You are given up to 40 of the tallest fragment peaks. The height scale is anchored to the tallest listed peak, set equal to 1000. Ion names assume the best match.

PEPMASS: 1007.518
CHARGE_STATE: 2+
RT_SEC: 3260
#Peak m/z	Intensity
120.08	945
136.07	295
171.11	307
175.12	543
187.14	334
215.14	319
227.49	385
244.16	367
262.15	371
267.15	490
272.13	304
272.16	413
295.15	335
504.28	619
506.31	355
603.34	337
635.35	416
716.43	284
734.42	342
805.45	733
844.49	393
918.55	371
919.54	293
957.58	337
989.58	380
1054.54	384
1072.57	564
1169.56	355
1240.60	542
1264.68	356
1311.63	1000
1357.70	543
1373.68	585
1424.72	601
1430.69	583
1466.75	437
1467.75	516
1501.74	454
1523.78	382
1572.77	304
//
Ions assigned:
a2	187.14
b2	215.14
a3	244.16
b3	272.16
y11	1373.68
y12	1430.69
y13	1501.74
y14	1572.77
Interpretation: TLGVAAAGPELAELQEMWK (prob. 90%)
Elemental formula: C90H144N22O28S
Bond coverage: 6 of 18
Taxon: Bos taurus
Observed mass: 2013.021 Da
Order not fixed by the main ion series: T1-L2, V4-A5, P9-K19
Further peaks fit a co-eluting peptide: FEGGVVIAADMLGSYGSLAR [z=2] - y1 175.12, y10 1054.54, y11 1169.56, y12 1240.60, y13 1311.63, y14 1424.72, y15 1523.78

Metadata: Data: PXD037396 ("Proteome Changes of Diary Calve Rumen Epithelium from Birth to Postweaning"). The sample material stems from Bos taurus. The enzyme used for digestion was trypsin. Which instrument and fragmentation? Q Exactive HF and HCD.